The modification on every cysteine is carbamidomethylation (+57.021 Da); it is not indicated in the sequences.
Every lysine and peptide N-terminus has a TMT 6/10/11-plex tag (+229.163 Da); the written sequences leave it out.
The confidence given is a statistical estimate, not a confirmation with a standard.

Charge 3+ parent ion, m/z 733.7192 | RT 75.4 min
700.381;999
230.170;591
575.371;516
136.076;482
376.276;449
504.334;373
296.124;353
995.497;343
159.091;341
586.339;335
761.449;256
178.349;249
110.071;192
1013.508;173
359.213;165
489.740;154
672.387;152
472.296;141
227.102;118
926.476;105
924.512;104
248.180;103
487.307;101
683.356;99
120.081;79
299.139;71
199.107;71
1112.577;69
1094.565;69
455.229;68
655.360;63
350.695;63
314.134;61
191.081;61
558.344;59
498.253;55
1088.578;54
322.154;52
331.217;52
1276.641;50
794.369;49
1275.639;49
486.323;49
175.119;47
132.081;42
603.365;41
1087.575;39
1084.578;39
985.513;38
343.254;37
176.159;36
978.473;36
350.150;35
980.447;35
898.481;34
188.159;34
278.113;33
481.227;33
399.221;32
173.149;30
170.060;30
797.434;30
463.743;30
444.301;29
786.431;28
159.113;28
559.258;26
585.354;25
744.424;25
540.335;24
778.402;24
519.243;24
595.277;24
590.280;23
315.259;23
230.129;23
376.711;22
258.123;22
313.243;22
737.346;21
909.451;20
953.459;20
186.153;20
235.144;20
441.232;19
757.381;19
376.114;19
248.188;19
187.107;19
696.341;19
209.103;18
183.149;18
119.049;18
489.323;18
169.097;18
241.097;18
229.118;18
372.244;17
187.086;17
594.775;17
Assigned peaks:
- 136.076: imm(Y)
- 159.091: imm(W)
- 159.113: internal-SV-CO
- 169.097: internal-SV-H2O
- 187.107: internal-SV
- 199.107: internal-PE-CO
- 227.102: internal-PE
- 230.129: internal-WA-CO
- 230.170: cleaved tag
- 258.123: internal-WA
- 296.124: internal-PES-H2O
- 314.134: internal-PES
- 322.154: internal-YW-CO
- 331.217: a1
- 350.150: internal-YW
- 359.213: b1
- 376.276: y1
- 444.301: a2
- 472.296: b2
- 486.323: y2-H2O
- 487.307: y2-NH3
- 504.334: y2
- 558.344: a3
- 575.371: y3
- 586.339: b3
- 672.387: a4
- 683.356: b4-NH3
- 700.381: b4
- 744.424: y4-NH3
- 761.449: y4
- 797.434: b5
- 898.481: a6
- 909.451: b6-NH3
- 924.512: y5
- 926.476: b6
- 985.513: a7
- 995.497: b7-H2O
- 1013.508: b7
- 1084.578: a8
- 1087.575: y6
- 1094.565: b8-H2O
- 1112.577: b8
- 1275.639: b9
- 1276.641: b9 isotope
Interpretation: EINNPESVYYWAQK
Probability correct: 0.99
Mods: only the fixed ones
Formula: C96[13C]8H153N21[15N]2O29
Calculated mass: 2198.1414 Da
Precursor error: -2.5 ppm
Intensity explained: 75%
Backbone bonds with an ion: 13 of 13
Protein match: Deoxyhypusine synthase (DHPS, P49366)
Measured neutral mass: 2198.136 Da
Stretches of unproven order: none

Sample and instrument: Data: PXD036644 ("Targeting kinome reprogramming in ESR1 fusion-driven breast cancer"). Organisms in this study: Homo sapiens and Mus musculus. Experimental condition: material: patient-derived xenograft tumor; clinical group: ER-positive breast cancer; fraction: 04. Protein cleavage by trypsin. The measurements used LTQ Orbitrap as the mass spectrometer and HCD for fragmentation.